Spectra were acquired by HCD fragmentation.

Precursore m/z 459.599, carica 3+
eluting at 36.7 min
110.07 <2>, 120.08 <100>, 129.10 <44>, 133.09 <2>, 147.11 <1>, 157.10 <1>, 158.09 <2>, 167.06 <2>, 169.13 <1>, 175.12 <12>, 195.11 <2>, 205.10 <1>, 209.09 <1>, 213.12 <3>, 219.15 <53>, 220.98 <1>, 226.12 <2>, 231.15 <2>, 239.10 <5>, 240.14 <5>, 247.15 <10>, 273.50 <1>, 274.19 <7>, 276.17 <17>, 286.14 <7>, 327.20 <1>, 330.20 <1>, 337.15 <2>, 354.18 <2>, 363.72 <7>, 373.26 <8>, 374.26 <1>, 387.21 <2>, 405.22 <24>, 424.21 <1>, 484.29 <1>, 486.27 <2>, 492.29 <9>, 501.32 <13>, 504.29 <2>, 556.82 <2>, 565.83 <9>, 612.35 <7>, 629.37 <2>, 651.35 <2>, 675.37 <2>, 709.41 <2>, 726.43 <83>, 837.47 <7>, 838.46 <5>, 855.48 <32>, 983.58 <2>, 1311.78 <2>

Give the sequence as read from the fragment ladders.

Precursor m/z = 459.599, charge = 3+, neutral mass = 1375.775 Da.

y series read C-terminus first; origin at water plus a proton (19.018):
y1 175.12: +156.10 = R
y2 274.19: +99.07 = V
y3 373.26: +99.07 = V
y4 501.32: +128.06 = Q
y5 629.37: +128.05 = Q
y6 726.43: +97.06 = P
y7 855.48: +129.05 = E
y8 983.58: +128.10 = K
Whole peptide (MH+) minus the last y ion: 393.20 = an unread stretch

We read the b series from the N-terminus, starting from a proton (1.007):
b2 247.15: +246.14 = a gap consistent with F + V
b? 651.35: +404.20 = an unread stretch

Across the two ladders, b 247.15 to the complement of y 983.58: 147.06 = F

Reading, N- to C-terminus: (246.14 Da)FKEPQQVVR (unresolved stretches are given as masses).

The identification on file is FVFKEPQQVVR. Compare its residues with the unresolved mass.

246.14 Da is FV, whose residues add up to 246.137.
The whole peptide comes to 1375.761 Da, against 1375.775 measured.

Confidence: 0.99
Peak labels:
- 175.12: y1
- 274.19: y2
- 373.26: y3
- 501.32: y4
- 629.37: y5
- 726.43: y6
- 363.72: y6++
- 855.48: y7
- 983.58: y8
- 492.29: y8++
- 565.83: y9++
- 247.15: b2
- 651.35: b5
- 158.09: y1-NH3
- 612.35: y5-NH3
- 709.41: y6-NH3
- 837.47: y7-H2O
- 556.82: y9-H2O++
- 219.15: a2
- 226.12: internal PQ
- 276.17: internal FK
- 354.18: internal PQQ
- 387.21: internal FKE-H2O
- 405.22: internal FKE
- 120.08: imm. F